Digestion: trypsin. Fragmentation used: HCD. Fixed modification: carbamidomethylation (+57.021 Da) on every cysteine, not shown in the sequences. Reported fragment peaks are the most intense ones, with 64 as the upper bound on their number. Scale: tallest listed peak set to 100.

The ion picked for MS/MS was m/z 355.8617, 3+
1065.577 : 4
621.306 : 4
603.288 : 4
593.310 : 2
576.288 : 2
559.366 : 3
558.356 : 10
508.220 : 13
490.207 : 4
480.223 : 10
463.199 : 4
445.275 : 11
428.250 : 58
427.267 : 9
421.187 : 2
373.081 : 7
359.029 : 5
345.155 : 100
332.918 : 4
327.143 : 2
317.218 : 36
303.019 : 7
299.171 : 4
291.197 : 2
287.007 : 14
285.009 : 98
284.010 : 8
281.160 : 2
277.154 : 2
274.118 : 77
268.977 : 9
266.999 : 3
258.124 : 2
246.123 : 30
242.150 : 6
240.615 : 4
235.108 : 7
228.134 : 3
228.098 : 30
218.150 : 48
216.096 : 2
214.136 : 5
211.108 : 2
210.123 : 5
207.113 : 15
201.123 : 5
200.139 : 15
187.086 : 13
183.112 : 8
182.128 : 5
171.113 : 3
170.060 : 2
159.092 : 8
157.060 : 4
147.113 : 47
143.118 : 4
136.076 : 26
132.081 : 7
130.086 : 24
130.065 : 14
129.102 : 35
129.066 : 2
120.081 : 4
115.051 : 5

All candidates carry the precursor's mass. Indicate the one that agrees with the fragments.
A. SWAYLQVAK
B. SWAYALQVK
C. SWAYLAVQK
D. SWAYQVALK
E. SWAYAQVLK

Best fit: A
Per candidate, the matched b and y ions number 9 for A, 5 for B, 7 for C, 5 for D and 5 for E.

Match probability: 0.99
Peak annotations: 129.102 [y1-H2O] | 130.086 [y1-NH3] | 136.076 [imm Y] | 143.118 [int. VA-CO] | 147.113 [y1] | 159.092 [imm W] | 171.113 [int. VA] | 200.139 [y2-H2O] | 201.123 [y2-NH3] | 207.113 [int. AY-CO] | 218.150 [y2] | 228.134 [int. QV] | 235.108 [int. AY] | 242.150 [int. LQ] | 246.123 [a2] | 258.124 [int. WA] | 274.118 [b2] | 277.154 [int. YL] | 299.171 [int. QVA] | 317.218 [y3] | 327.143 [b3-H2O] | 345.155 [b3] | 421.187 [int. WAY] | 427.267 [y4-H2O] | 428.250 [y4-NH3] | 445.275 [y4] | 480.223 [a4] | 490.207 [b4-H2O] | 508.220 [b4] | 558.356 [y5] | 593.310 [a5] | 603.288 [b5-H2O] | 621.306 [b5] | 1065.577 [precursor]